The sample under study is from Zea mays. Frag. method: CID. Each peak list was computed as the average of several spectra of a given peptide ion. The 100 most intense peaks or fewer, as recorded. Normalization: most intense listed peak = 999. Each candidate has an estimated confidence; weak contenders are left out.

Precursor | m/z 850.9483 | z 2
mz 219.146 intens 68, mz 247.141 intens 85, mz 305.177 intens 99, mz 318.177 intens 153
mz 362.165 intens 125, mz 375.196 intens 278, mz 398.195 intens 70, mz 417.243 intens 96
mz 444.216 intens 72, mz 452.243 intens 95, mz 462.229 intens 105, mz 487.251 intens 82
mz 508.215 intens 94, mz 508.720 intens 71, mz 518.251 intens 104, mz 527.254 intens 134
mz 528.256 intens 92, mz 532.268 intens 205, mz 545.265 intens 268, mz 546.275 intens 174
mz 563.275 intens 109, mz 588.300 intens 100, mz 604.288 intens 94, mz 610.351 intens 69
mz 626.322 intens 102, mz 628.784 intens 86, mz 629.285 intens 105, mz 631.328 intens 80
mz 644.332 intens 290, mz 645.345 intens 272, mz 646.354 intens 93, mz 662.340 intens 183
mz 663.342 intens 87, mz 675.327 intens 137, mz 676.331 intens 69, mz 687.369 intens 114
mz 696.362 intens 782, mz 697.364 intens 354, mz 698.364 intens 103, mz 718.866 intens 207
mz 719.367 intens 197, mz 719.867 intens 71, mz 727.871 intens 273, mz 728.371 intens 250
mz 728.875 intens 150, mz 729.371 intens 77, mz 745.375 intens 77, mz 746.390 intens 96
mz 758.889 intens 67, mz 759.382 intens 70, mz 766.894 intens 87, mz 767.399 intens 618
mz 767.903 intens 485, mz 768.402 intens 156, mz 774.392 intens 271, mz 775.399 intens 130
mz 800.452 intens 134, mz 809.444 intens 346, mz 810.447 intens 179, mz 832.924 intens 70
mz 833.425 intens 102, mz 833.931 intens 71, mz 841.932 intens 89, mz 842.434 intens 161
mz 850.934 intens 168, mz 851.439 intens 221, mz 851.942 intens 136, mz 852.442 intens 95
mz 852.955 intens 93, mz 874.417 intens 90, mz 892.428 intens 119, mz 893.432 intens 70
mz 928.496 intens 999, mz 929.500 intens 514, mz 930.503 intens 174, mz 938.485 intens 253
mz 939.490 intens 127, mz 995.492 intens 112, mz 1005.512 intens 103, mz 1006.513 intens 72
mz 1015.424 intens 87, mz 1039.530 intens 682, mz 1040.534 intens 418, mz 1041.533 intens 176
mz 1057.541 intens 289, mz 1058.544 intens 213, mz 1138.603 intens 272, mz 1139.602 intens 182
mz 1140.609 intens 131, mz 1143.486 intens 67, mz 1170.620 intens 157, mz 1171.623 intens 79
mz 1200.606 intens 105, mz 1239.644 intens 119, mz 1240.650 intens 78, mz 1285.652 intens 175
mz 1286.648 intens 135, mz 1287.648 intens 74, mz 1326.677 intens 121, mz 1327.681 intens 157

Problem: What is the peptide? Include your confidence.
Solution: FVQSTVTELPFFASK
Certainty: confident

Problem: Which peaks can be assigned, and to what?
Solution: y3 at 305.177; y4 at 452.243; y6 at 696.362; y7 at 809.444; y8 at 938.485; y9 at 1039.530; y10 at 1138.603; y11 at 1239.644; y12 at 1326.677; y13++ at 727.871; b2 at 247.141; b3 at 375.196; b4 at 462.229; b5 at 563.275; b6 at 662.340; b8 at 892.428; b9 at 1005.512; y13-H2O++ at 718.866; b4-H2O at 444.216; b5-H2O at 545.265; b6-H2O at 644.332; b7-H2O at 745.375; b8-H2O at 874.417; a2 at 219.146; precursor-H2O++ at 841.932; precursor++ at 850.934; int ELPF at 487.251; b5-H2O M+1 at 546.275; b6 M+1 at 663.342; y6 M+1 at 697.364; y6 M+2 at 698.364; y13-H2O++ M+1 at 719.367; y13-H2O++ M+2 at 719.867; y13++ M+1 at 728.371; y13++ M+2 at 728.875; y13++ M+3 at 729.371; y7 M+1 at 810.447; precursor-H2O++ M+1 at 842.434; precursor++ M+1 at 851.439; precursor++ M+2 at 851.942; precursor++ M+3 at 852.442; b8 M+1 at 893.432; y8 M+1 at 939.490; b9 M+1 at 1006.513; y9 M+1 at 1040.534; y9 M+2 at 1041.533; y10 M+1 at 1139.602; y10 M+2 at 1140.609; y11 M+1 at 1240.650; y12 M+1 at 1327.681

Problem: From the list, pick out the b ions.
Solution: b2, b3, b4, b5, b6, b8 and b9.

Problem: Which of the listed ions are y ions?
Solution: y3, y4, y6, y7, y8, y9, y10, y11, y12 and y13.